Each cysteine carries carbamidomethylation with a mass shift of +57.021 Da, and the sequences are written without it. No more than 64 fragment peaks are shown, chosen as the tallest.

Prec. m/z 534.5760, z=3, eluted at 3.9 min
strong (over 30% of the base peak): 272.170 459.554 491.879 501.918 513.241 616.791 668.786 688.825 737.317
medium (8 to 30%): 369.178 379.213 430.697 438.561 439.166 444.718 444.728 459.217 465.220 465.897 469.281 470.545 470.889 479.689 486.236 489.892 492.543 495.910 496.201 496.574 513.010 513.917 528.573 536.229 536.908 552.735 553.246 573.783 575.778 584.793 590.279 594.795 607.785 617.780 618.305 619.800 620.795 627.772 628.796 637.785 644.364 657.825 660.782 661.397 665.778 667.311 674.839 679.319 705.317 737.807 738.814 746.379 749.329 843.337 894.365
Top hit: KHGLAHDEM[Oxidation]KS[Phospho]PR, secure
Molecular formula: C63H105N22O23PS; Theoretical neutral mass: 1600.7181 Da; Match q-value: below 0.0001; Source protein: Thyroid hormone receptor-associated protein 3 (THRAP3, Q9Y2W1); Position in protein: 688-700; Species: Homo sapiens; Neutral mass: 1600.706 Da
Ion assignments: 272.17 (y2), 430.70 (y7-H3PO4^2), 439.17 (y3), 444.72 (b8^2), 469.28 (y4-H3PO4), 479.69 (y7^2), 491.88 (y12^3), 501.92 (precursor-H3PO4^3), 513.24 (precursor-CH4SO^3), 528.57 (precursor-H2O^3), 616.79 (b11-H3PO4^2), 619.80 (y11-H3PO4^2), 644.36 (b6), 665.78 (b11^2), 668.79 (y11^2), 705.32 (y12-CH4SO^2), 737.32 (y12^2), 843.34 (y6), 894.37 (y7-CH4SO)

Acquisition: This sample is of Homo sapiens origin. Digestion enzyme: trypsin. Spectra from autoflex.